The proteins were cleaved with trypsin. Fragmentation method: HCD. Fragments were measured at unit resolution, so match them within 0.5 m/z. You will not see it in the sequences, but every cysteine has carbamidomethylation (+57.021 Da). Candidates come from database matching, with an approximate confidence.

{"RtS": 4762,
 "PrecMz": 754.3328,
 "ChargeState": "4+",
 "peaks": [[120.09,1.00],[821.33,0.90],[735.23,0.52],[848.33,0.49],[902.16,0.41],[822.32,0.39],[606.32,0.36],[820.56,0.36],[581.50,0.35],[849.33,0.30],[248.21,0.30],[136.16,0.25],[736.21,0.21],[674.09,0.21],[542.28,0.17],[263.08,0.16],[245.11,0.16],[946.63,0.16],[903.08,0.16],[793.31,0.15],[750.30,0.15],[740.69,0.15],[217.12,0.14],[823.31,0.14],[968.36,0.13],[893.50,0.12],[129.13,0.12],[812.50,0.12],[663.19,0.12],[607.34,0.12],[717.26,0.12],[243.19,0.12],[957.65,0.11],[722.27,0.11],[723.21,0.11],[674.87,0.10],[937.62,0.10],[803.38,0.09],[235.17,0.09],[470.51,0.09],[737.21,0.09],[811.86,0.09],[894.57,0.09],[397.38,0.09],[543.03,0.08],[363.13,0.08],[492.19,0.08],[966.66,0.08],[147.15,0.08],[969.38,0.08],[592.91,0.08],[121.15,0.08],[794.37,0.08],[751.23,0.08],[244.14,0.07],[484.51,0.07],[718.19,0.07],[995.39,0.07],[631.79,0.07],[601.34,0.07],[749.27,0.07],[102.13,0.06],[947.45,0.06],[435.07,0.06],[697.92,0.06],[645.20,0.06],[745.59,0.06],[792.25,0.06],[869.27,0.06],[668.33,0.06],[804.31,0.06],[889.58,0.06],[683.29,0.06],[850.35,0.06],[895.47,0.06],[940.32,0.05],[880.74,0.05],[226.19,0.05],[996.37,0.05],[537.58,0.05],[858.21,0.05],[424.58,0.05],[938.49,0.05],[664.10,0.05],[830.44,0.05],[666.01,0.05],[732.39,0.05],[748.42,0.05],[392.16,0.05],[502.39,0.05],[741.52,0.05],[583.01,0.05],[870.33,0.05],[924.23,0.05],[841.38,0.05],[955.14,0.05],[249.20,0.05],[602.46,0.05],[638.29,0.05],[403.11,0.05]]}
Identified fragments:
mz,ion
147.15,y1 +K
248.21,y2 +T
363.13,y3 +D
492.19,y4 +E
606.32,y5 +N
735.23,y6 +E
848.33,y7 +L
995.39,y8 +F
740.69,y12++
820.56,y13++ +C
902.16,y14++ +Y
263.08,b2 +VY
663.19,b5 +RED
750.30,b6 +S
821.33,b7 +A
968.36,b8 +F
542.28,b9++ +D
946.63,b15++
129.13,y1-H2O
717.26,y6-H2O
245.11,b2-H2O
645.20,b5-H2O
235.17,a2
722.27,a6
793.31,a7
120.09,imm(F)
136.16,imm(Y)
607.34,y5 M+1
664.10,b5 M+1
736.21,y6 M+1
751.23,b6 M+1
822.32,b7 M+1
849.33,y7 M+1
969.38,b8 M+1
996.37,y8 M+1
Call: VYREDSAFDEYCNKNQFLENEDTK [almost certain, 99%]
PTMs: only the fixed ones; Theoretical neutral mass: 3013.3036 Da; Precursor mass error: -0.5 ppm; Cleavages seen: 18 of 23; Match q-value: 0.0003; Order not fixed by the main ion series: V1-Y2, R3-D5, N13-N15